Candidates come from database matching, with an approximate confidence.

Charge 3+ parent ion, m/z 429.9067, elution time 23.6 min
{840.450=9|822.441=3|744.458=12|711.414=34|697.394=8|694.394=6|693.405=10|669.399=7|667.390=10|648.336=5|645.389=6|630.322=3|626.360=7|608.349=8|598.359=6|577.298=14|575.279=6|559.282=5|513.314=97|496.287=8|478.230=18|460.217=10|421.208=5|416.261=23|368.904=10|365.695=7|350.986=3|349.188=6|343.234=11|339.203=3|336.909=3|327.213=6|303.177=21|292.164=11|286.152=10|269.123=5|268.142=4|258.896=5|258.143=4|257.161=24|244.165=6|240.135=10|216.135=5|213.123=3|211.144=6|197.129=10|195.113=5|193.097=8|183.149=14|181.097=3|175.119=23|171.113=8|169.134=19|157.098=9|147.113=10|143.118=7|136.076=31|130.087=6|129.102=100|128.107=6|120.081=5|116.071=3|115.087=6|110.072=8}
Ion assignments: 175.119: y1; 303.177: y2; 416.261: y3; 513.314: y4; 257.161: y4(2+); 711.414: y6; 840.450: y7; 157.098: b2; 577.298: b5; 286.152: y2-NH3; 496.287: y4-NH3; 693.405: y6-H2O; 694.394: y6-NH3; 822.441: y7-H2O; 559.282: b5-H2O; 129.102: a2; 292.164: a3; 183.149: int. PI-CO; 211.144: int. PI; 240.135: int. KE-H2O; 258.143: int. KE; 339.203: int. PIQ; 349.188: int. GYK; 421.208: int. YKE; 478.230: int. GYKE; 136.076: imm. Y
Likeliest peptide: VGYKEPTPIQR
Confidence in the match: 99%
Modifications: none; Formula: C58H94N16O17; Backbone bonds with an ion: 7 of 10; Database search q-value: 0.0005

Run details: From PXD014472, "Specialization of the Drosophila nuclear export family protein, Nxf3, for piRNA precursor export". Species sampled: Drosophila melanogaster. Recorded for this sample: strain: w1118; material: ovary; genotype: wild type (control); time: 3-5 days old; treatment: Nxf3 immunoprecipitation; extract: anti-Nxf3 immunoprecipitate, on-bead trypsin digest. The proteins underwent trypsin digestion. Setup: Q Exactive HF, HCD.